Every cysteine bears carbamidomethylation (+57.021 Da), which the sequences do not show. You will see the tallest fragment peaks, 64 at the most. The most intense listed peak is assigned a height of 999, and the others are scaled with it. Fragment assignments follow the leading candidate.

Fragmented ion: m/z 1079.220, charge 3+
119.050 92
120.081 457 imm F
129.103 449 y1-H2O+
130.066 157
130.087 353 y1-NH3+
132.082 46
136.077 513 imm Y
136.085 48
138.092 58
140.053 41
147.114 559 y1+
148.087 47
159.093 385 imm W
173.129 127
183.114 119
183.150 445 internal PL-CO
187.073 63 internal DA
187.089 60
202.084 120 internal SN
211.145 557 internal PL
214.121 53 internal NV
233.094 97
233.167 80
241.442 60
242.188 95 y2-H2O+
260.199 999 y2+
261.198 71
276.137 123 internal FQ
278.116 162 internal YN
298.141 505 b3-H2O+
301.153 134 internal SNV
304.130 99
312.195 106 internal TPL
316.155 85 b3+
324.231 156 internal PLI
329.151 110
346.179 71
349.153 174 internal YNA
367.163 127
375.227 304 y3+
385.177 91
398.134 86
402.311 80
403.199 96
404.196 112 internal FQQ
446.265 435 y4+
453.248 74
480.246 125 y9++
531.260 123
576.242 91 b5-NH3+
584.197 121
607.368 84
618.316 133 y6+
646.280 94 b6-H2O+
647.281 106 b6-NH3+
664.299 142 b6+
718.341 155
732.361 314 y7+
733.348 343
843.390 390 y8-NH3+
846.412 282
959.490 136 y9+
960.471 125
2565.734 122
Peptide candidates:
1. DSIYNAVSIWSNVTPLIFQQVQNGDADIK (prob. 90%)
Mods: none | Elemental formula: C145H223N37O47 | Explained intensity: 73% | Protein match: Matrix metalloproteinase-26 (MMP26, Q9NRE1) | Residues: 122-150 | Species: Homo sapiens | Observed mass: 3234.638 Da | Order not fixed by the main ion series: D1-I3, Y4-A6, V7-Q20, V21-Q22, G24-D25

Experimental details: Sample origin: Homo sapiens. Peptides were generated by digestion with trypsin. The technique used to fragment the peptides was HCD.